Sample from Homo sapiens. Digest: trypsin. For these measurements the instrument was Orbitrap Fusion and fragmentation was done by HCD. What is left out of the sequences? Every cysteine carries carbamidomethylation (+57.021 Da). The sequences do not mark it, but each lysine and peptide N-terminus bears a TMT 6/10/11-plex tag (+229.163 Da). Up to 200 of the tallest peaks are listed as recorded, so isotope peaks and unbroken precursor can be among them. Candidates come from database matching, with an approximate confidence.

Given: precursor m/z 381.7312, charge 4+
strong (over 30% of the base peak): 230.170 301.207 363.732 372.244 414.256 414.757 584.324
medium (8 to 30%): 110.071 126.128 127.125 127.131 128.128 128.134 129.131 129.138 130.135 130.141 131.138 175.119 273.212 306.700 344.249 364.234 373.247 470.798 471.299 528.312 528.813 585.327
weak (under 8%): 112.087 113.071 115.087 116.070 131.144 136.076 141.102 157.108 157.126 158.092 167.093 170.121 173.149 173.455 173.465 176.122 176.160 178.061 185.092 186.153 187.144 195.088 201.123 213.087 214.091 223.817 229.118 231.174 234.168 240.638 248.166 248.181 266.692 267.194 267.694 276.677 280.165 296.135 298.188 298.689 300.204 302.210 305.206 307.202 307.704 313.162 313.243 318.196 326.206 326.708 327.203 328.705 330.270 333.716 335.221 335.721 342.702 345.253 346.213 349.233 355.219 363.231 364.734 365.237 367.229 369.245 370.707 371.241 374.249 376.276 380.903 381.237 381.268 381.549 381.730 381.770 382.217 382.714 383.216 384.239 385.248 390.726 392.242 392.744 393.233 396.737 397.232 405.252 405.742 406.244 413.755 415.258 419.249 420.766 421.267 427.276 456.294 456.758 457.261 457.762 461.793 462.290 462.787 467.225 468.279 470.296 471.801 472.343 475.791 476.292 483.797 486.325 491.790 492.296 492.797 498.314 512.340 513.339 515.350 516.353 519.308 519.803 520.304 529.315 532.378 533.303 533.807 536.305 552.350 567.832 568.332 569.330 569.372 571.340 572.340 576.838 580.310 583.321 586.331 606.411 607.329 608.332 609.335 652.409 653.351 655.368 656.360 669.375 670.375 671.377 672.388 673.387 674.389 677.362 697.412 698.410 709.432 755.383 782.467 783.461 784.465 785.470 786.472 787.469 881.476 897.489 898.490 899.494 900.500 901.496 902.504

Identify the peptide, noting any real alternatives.
AAPDITGHKR
Assignment confidence: firm

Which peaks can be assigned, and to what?
y1 (175.12), y2 (532.38), y2++ (266.69), y3++ (335.22), y3+++ (223.82), y4++ (363.73), y5++ (414.26), y6++ (470.80), y7++ (528.31), y8++ (576.84), b1 (301.21), b2 (372.24), b4 (584.32), b5 (697.41), y1-H2O (157.11), y1-NH3 (158.09), y2-NH3 (515.35), y3-NH3 (652.41), y3-NH3++ (326.71), y4-NH3 (709.43), y4-NH3++ (355.22), y5-H2O++ (405.25), y5-NH3++ (405.74), y6-H2O++ (461.79), y7-H2O++ (519.31), y7-NH3++ (519.80), y8-H2O++ (567.83), a1 (273.21), a2 (344.25), parent++++ (381.73), int(GH-CO) (167.09), int(PD-CO) (185.09), int(GH) (195.09), int(DI-CO) (201.12), int(PD) (213.09), int(DI) (229.12), int(TGH) (296.14), immonium H (110.07), immonium R-NH3 (112.09), cleaved tag (230.17), reporter (126.13), reporter (127.13), reporter (127.13), reporter (128.13), reporter (128.13), reporter (129.13), reporter (129.14), reporter (130.14), reporter (130.14), reporter (131.14), reporter (131.14), y1 13C (176.12), int(PD) 13C (214.09), cleaved tag 13C (231.17), b1 13C (302.21), y3++ 13C (335.72), a2 13C (345.25), y4++ 13C (364.23), y4++ 13C2 (364.73), y4++ 13C3 (365.24), b2 13C (373.25), b2 13C2 (374.25), y5-NH3++ 13C (406.24), y5++ 13C (414.76), y5++ 13C2 (415.26), y6++ 13C (471.30), y6++ 13C2 (471.80), y2-NH3 13C (516.35), y7-NH3++ 13C (520.30), y7++ 13C (528.81), y7++ 13C2 (529.32), b4 13C (585.33), b4 13C2 (586.33), b5 13C (698.41)

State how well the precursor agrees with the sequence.
We calculate m/z 381.7319, so the error is -1.9 ppm.